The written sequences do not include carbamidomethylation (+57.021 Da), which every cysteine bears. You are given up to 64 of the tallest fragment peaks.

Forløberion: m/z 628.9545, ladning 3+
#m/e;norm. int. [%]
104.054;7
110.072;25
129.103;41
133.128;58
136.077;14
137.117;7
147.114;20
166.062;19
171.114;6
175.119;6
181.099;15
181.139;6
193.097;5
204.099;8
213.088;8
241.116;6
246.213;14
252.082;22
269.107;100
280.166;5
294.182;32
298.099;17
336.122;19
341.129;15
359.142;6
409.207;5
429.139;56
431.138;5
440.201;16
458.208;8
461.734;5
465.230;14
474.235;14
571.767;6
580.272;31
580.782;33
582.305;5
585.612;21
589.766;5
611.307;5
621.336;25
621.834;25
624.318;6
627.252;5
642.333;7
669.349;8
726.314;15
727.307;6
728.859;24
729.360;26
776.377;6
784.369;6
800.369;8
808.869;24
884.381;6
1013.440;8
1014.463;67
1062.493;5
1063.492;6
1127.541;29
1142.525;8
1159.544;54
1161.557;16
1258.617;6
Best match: MHCPTVPDEKNHYEK, very strong, 99%
Mods: only the fixed ones
Elemental formula: C80H121N23O26S2
Protein match: tRNA N(3)-cytidine methyltransferase METTL8, mitochondrial (METTL8, Q9H825)
Position in protein: 144-158
Observed mass: 1883.842 Da
Labelled peaks:
- b2, 269.107
- b3, 429.139
- y9, 1159.544
- y1-H2O, 129.103
- y9^2+, 580.272
- y12^2+ 13C, 729.360
- immonium H, 110.072
- y12^2+, 728.859
- y13^2+, 808.869
- y1, 147.114
- b6, 726.314
- int. CPT-H2O, 341.129
- y7^2+, 474.235
- y7-H2O^2+, 465.230
- immonium Y, 136.077
- int. CPTV, 458.208
- y9-NH3, 1142.525
- y13-NH3^2+, 800.369
- immonium M, 104.054
- a2, 241.116
- y8 13C, 1063.492
- y10, 1258.617
- int. CPT, 359.142
- y9-NH3^2+, 571.767
- y8, 1062.493

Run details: The sample derives from Homo sapiens. Digestion of the proteins employed trypsin. Ion dissociation was performed by HCD.